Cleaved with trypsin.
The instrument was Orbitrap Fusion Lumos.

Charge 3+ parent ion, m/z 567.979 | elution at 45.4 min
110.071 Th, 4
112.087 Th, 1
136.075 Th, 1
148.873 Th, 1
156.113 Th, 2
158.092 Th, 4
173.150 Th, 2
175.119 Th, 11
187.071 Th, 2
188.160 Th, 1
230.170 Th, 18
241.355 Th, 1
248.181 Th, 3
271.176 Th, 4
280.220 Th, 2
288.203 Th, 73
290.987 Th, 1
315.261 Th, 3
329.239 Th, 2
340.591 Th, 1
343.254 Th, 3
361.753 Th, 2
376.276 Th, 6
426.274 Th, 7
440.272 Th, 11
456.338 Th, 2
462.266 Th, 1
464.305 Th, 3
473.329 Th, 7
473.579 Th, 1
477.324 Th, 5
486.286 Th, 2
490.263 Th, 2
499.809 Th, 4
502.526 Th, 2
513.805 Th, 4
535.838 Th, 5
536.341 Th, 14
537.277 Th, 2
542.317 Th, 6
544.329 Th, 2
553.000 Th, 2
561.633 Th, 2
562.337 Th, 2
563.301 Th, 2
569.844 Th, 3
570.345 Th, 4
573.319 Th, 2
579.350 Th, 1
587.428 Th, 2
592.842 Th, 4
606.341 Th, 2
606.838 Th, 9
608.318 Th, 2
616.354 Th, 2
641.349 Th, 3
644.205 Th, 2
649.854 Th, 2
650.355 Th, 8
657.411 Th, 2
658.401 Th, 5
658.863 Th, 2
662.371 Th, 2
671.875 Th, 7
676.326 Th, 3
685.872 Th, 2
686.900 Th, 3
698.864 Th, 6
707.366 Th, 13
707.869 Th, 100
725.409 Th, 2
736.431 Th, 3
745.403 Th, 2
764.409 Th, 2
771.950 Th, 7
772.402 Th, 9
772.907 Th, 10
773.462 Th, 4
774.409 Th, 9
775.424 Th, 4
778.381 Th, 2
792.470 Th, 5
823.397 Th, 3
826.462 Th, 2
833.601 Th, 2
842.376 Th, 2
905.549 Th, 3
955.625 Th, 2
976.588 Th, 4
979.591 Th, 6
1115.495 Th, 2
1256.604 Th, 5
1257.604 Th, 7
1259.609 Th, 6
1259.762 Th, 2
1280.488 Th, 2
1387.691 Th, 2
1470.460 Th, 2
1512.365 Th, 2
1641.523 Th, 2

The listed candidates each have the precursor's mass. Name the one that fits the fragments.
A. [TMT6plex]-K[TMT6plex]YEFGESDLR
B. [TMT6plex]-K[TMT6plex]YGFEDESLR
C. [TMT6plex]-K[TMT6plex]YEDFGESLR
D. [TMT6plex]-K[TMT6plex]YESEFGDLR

A - [TMT6plex]-K[TMT6plex]YEFGESDLR. Looking at matched b and y ions, we get 14 for A, 7 for B, 8 for C and 9 for D.

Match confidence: 99%
Fragment matches: 175.119 is y1; 288.203 is y2; 490.263 is y4; 676.326 is y6; 823.397 is y7; 1115.495 is y9; 587.428 is b1; 440.272 is b3++; 513.805 is b4++; 542.317 is b5++; 606.838 is b6++; 650.355 is b7++; 707.869 is b8++; 764.409 is b9++; 158.092 is y1-NH3; 271.176 is y2-NH3; 641.349 is b7-H2O++; 698.864 is b8-H2O++; 187.071 is internal-GE; 112.087 is immonium R-NH3; 136.075 is immonium Y; 230.170 is whole tag